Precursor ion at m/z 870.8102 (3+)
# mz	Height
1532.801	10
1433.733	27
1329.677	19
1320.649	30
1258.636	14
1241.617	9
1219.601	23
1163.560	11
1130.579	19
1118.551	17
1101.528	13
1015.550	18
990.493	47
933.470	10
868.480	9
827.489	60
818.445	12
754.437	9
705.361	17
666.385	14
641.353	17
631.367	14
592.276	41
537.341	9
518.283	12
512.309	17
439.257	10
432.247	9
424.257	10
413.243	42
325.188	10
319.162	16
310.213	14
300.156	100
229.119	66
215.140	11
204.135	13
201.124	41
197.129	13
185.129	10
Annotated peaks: 204.135: y2 +GK | 319.162: y3 +D | 432.247: y4 +L | 592.276: y5 +C[Carbamidomethyl] | 705.361: y6 +I | 818.445: y7 +L | 933.470: y8 +D | 990.493: y9 +G | 1118.551: y10 +Q | 1219.601: y11 +T | 1320.649: y12 +T | 1433.733: y13 +I | 1532.801: y14 +V | 229.119: b2 +DL | 300.156: b3 +A | 413.243: b4 +L | 512.309: b5 +V | 641.353: b6 +E | 754.437: b7 +I | 868.480: b8 +N | 1101.528: y10-17 | 201.124: a2 | 185.129: int(LA) | 310.213: int(PLV) | 325.188: int(INP) | 424.257: int(NPLV)
Candidates:
#1 DLALVEINPLVITTQGDLIC[Carbamidomethyl]LDGK - 99%
Modifications: carbamidomethylation on C20
Chemical formula: C115H196N28O38S
Monoisotopic mass: 2609.3986 Da
Bond coverage: 20 of 23
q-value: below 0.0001
Source protein: Succinate--CoA ligase [ADP-forming] subunit beta (sucC, Q7N6V5)
Neutral mass: 2609.409 Da
Looks chimeric with: ITESLFSGAAADLTEADFAQLAQDGMPVIELEK (4+), giving 215.140: b2 | 518.283: y4 | 631.367: y5 | 827.489: y7 | 1015.550: y9 | 1130.579: y10 | 1163.560: b12 | 1258.636: y11 | 1329.677: y12

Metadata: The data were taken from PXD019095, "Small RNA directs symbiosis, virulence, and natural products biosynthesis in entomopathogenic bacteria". Sample source (organism): Photorhabdus laumondii. The protease here was trypsin. Tandem mass spectra were obtained on Q Exactive.